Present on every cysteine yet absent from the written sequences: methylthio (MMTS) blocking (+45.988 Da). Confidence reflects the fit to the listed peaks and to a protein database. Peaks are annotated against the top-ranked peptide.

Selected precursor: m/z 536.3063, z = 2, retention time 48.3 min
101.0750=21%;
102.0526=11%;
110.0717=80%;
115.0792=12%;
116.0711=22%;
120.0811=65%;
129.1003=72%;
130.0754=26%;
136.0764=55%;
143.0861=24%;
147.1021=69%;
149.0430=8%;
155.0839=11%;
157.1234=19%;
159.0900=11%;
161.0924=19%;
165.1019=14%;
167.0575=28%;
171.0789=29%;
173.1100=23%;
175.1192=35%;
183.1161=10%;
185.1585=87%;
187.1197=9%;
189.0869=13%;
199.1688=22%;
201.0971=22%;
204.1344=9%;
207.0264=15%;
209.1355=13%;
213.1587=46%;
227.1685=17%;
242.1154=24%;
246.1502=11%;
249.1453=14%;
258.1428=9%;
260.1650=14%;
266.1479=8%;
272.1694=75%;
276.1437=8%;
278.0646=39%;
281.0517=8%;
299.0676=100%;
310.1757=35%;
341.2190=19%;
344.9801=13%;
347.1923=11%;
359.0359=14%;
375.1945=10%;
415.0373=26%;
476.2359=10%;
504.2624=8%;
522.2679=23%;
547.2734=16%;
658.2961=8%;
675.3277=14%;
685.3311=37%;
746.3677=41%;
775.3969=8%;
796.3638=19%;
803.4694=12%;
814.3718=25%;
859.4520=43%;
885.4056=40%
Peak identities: 213.1587 is b2 | 859.4520 is y8 | 746.3677 is y7 | 547.2734 is y5 | 675.3277 is y6 | 347.1923 is y3 | 476.2359 is y4 | 258.1428 is y2-H2O | 658.2961 is y6-NH3
Possible peptides:
#1 VLLAQAEAEK	90%
PTMs: none; Chemical formula: C47H82N12O16; Monoisotopic mass: 1070.5972 Da; Share of listed intensity explained: 12%; Taxon: Gallus gallus; Precursor neutral mass: 1070.598 Da
Probably mixed in: STAEYFAER, charge 2, m/z 537.25; its peaks: 175.1192 is y1 | 189.0869 is b2 | 522.2679 is y4 | 685.3311 is y5 | 814.3718 is y6 | 885.4056 is y7

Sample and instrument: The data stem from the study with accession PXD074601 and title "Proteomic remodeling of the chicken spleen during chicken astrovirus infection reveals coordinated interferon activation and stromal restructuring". Sample source (organism): Gallus gallus. The sample: strain: specific-pathogen-free White Leghorn; material: spleen; time: 4 days post-infection. The protease here was trypsin. The experiment used Q Exactive as its mass spectrometer.